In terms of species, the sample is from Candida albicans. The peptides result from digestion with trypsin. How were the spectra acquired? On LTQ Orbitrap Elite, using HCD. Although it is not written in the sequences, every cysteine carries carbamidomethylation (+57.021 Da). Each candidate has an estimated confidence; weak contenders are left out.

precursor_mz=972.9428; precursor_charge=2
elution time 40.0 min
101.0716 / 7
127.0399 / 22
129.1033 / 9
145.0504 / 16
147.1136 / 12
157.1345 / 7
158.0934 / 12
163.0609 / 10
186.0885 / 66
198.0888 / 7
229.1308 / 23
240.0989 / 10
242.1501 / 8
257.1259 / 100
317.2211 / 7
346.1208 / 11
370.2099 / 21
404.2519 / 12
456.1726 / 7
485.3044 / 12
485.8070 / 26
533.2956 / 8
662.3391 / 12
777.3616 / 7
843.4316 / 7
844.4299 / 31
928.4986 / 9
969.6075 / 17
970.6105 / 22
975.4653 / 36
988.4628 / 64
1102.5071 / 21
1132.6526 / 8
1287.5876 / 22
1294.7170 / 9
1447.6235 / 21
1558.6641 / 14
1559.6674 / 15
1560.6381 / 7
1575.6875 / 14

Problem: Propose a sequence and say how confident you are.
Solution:
1) NAAIQCGQNPNDEESGIK	99%

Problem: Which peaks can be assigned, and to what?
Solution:
| m/z | ion |
|---|---|
| 147.1136 | y1+ +K |
| 317.2211 | y3+ +GI |
| 404.2519 | y4+ +S |
| 533.2956 | y5+ +E |
| 662.3391 | y6+ +E |
| 777.3616 | y7+ +D |
| 988.4628 | y9+ +PN |
| 1102.5071 | y10+ +N |
| 1287.5876 | y12+ +GQ |
| 1447.6235 | y13+ +C |
| 1575.6875 | y14+ +Q |
| 186.0885 | b2+ +NA |
| 257.1259 | b3+ +A |
| 370.2099 | b4+ +I |
| 129.1033 | y1-H2O+ |
| 1558.6641 | y14-NH3+ |
| 240.0989 | b3-NH3+ |
| 158.0934 | a2+ |
| 229.1308 | a3+ |
| 242.1501 | int(IQ) |
| 346.1208 | int(QCG) |
| 456.1726 | int(PNDE) |
| 101.0716 | Imm-Q |
| 1559.6674 | y14-NH3+ 13C |

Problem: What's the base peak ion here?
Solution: Peak at m/z 257.1259, assigned b3+: the first 3 residues (NAA), charge 1+.

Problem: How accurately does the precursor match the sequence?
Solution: With a calculated m/z of 972.9394, the error comes to +3.5 ppm.

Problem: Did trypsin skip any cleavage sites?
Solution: None were missed.